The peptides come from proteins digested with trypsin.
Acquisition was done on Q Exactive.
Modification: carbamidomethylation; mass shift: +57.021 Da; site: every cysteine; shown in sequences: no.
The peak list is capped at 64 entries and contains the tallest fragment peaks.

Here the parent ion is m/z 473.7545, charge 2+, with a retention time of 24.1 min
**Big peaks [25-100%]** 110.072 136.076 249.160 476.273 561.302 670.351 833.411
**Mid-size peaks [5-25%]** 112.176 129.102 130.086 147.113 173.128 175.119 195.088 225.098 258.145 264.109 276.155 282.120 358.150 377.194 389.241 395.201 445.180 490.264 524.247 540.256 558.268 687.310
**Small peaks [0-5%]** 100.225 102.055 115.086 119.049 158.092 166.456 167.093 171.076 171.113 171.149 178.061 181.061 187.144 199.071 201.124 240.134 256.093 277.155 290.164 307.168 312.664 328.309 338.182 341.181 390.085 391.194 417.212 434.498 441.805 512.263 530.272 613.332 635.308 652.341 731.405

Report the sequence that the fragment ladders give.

The 2+ precursor at m/z 473.7545 corresponds to a neutral mass of 945.494 Da.

y ions: C-terminus first, starting mass water plus a proton (19.018):
y1 147.113: +128.095 = K
y2 276.155: +129.042 = E
y3 389.241: +113.086 = L/I
y4 476.273: +87.032 = S
y5 613.332: +137.059 = H
y6 670.351: +57.019 = G
y7 833.411: +163.060 = Y
Remainder from the last y ion to MH+: 113.09 = L/I

Start at 1.007 (a proton) and follow the b series from the N-terminus:
b2 277.155: +276.148 = a gap that may be L/I + Y (this step gives no order)
b ion 558.268: +281.113 = an unresolved gap
Subtract the last b ion from the whole peptide (MH+, less water): 370.22 = an unresolved gap

IYGHSLEK matches; calculated mass 945.492 Da. The ladders do not distinguish L from I.

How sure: firm
Annotated peaks: 136.076 -> imm(Y), 670.351 -> y6+, 476.273 -> y4+, 249.160 -> a2+, 110.072 -> imm(H), 833.411 -> y7+, 129.102 -> y1-H2O+, 195.088 -> GH internal, 130.086 -> y1-NH3+, 147.113 -> y1+, 358.150 -> YGH internal, 282.120 -> GHS internal, 540.256 -> b5-H2O+, 225.098 -> HS internal, 264.109 -> GHS-H2O internal, 258.145 -> y2-H2O+, 276.155 -> y2+, 389.241 -> y3+, 395.201 -> GHSL internal, 558.268 -> b5+, 173.128 -> SL-CO internal, 167.093 -> GH-CO internal, 530.272 -> a5+, 417.212 -> y7++, 613.332 -> y5+, 201.124 -> SL internal, 307.168 -> y5++, 652.341 -> y6-H2O+, 102.055 -> imm(E), 338.182 -> HSL internal, 277.155 -> b2+